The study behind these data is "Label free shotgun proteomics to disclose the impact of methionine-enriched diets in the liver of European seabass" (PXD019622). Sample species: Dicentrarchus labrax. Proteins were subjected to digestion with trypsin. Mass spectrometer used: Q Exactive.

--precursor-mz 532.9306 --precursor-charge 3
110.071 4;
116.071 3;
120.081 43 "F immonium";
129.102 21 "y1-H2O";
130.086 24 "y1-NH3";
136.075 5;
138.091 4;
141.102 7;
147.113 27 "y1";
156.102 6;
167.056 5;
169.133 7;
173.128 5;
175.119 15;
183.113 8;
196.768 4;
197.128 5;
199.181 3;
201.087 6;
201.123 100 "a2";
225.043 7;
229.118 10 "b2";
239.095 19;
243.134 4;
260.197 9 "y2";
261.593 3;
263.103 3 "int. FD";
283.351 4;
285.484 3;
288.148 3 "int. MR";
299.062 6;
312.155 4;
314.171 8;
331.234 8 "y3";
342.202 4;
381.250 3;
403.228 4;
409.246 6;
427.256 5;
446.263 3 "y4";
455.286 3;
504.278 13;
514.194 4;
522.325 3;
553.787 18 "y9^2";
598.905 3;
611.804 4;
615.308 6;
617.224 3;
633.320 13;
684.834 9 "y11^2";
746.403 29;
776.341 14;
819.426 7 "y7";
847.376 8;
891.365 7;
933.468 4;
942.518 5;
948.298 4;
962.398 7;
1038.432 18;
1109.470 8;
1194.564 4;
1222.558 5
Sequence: DLFDMRPFEDALK [99%]
Modified residues: none
Molecular formula: C72H109N17O22S
Mass error: +2.9 ppm
Share of listed intensity explained: 46%
Protein: SHC (Src homology 2 domain containing) transforming protein 2 (shc2, A0A8C4DHE1)
Protein positions: 563-575
Species: Dicentrarchus labrax
Measured neutral mass: 1595.770 Da